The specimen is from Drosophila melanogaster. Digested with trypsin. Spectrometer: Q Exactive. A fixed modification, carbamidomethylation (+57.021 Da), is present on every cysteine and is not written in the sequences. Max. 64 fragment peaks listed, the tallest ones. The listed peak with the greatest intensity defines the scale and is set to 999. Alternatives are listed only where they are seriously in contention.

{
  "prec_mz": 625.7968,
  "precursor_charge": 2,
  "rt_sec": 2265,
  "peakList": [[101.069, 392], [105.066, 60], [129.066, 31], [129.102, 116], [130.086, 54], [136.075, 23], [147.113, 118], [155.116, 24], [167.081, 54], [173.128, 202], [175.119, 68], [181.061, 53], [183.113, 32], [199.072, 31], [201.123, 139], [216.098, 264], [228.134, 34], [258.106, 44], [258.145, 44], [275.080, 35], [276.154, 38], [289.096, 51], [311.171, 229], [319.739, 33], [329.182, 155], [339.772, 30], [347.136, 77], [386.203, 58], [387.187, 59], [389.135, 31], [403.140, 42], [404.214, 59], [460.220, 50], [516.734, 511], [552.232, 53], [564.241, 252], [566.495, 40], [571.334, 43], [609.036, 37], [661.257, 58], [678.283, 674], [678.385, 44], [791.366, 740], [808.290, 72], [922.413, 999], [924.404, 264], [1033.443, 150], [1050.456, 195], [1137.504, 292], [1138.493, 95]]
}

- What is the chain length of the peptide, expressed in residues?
  The peptide is 10 residues long.

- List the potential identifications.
  ISQMLNCQEK
Estimated confidence: near certain

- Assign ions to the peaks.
  101.069: Q immonium | 129.102: y1-H2O | 130.086: y1-NH3 | 147.113: y1 | 173.128: a2 | 183.113: b2-H2O | 201.123: b2 | 216.098: internal SQ | 228.134: internal LN | 258.106: internal QE | 258.145: y2-H2O | 275.080: internal NC | 276.154: y2 | 289.096: internal CQ | 311.171: b3-H2O | 329.182: b3 | 347.136: internal SQM | 386.203: y3-H2O | 387.187: y3-NH3 | 403.140: internal NCQ | 404.214: y3 | 460.220: b4 | 516.734: y8-H2O(2+) | 564.241: y4 | 661.257: y5-NH3 | 678.283: y5 | 791.366: y6 | 922.413: y7 | 1033.443: y8-NH3 | 1050.456: y8 | 1137.504: y9

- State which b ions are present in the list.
  b2, b3 and b4.